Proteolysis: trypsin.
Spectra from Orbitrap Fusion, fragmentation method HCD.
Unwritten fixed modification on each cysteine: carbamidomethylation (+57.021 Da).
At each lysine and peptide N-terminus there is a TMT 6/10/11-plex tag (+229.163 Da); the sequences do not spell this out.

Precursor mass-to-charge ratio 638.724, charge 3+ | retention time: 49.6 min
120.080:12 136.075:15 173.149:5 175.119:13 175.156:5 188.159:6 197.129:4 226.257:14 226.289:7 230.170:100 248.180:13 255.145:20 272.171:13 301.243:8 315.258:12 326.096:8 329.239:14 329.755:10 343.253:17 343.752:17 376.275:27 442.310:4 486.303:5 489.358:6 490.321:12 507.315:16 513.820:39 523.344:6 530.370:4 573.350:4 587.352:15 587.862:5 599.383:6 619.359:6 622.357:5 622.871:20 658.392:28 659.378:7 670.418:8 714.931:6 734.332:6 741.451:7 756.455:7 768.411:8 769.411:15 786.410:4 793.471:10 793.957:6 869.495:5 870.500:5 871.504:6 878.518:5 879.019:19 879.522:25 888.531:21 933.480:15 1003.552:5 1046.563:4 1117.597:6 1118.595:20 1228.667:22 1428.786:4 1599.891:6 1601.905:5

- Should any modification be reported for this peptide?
  Modifications to report: none.

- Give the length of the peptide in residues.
  Residues: 13.

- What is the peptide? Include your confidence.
  VKPQDFAAITIPR
Confidence: secure

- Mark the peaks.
  y1 at 175.12, y2 at 272.17, y4 at 486.30, y5 at 599.38, y6 at 670.42, y7 at 741.45, y8 at 888.53, y9 at 1003.55, y11 at 1228.67, y12^2+ at 793.47, b1 at 329.24, b2^2+ at 343.75, b5^2+ at 513.82, b6^2+ at 587.35, b7^2+ at 622.87, b8^2+ at 658.39, b9^2+ at 714.93, y2-NH3 at 255.15, y8-NH3 at 871.50, b10-H2O^2+ at 756.46, a1 at 301.24, imm(F) at 120.08, intact tag at 230.17